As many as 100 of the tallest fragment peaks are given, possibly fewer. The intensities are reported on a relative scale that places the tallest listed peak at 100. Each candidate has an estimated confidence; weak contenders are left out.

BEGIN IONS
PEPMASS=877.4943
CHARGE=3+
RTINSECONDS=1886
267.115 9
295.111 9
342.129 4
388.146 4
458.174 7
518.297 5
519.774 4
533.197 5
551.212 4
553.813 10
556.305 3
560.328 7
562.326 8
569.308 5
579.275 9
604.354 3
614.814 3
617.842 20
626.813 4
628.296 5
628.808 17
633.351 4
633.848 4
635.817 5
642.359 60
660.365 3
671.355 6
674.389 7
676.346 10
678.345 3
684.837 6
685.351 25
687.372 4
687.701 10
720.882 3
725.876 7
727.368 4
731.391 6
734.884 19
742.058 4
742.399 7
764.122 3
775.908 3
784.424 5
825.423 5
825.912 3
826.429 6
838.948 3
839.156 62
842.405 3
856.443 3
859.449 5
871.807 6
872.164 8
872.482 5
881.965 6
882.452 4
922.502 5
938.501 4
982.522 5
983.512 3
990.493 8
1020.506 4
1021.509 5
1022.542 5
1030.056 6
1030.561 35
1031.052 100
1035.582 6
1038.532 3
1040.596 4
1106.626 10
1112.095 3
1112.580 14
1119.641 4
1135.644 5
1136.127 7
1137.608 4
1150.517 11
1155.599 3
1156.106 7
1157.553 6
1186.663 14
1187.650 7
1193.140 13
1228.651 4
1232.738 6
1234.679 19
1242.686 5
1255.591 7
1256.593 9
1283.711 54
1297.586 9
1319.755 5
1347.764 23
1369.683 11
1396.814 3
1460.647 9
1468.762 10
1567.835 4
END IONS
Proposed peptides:
1. DPETIRPLIAQLPPLNRPAYEVK 0.90
Modified residues: none | Formula: C120H196N32O34 | Calculated mass: 2629.4592 Da | Precursor mass error: +0.7 ppm | Matched intensity: 35% | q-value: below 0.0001 | Residues the ladder does not order: P2-E3, T4-L8, P14-E21
Ion assignments: 342.129 (b3) | 518.297 (b9(2+)) | 553.813 (b10(2+)) | 617.842 (b11(2+)) | 633.351 (y11-H2O(2+)) | 633.848 (y11-NH3(2+)) | 642.359 (y11(2+)) | 674.389 (b12(2+)) | 839.156 (y22(3+)) | 871.807 (precursor-NH3(3+)) | 922.502 (b8) | 1035.582 (b9) | 1106.626 (b10) | 1186.663 (y10) | 1193.140 (b21(2+)) | 1234.679 (b11) | 1242.686 (b22(2+)) | 1283.711 (y11) | 1347.764 (b12) | 1396.814 (y12)
Looks chimeric with: MYYFC[Carbamidomethyl]MQAAEELAK (2+, m/z 877.88): 295.111 (b2) | 458.174 (b3) | 731.391 (y7) | 859.449 (y8) | 990.493 (y9) | 1150.517 (y10) | 1297.586 (y11) | 1460.647 (y12)

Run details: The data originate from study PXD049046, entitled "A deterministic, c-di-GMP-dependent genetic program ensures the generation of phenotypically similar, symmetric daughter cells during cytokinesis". Sample source (organism): Myxococcus xanthus. Protease for the digest: trypsin. For these measurements the instrument was Orbitrap Exploris 480 and fragmentation was done by HCD.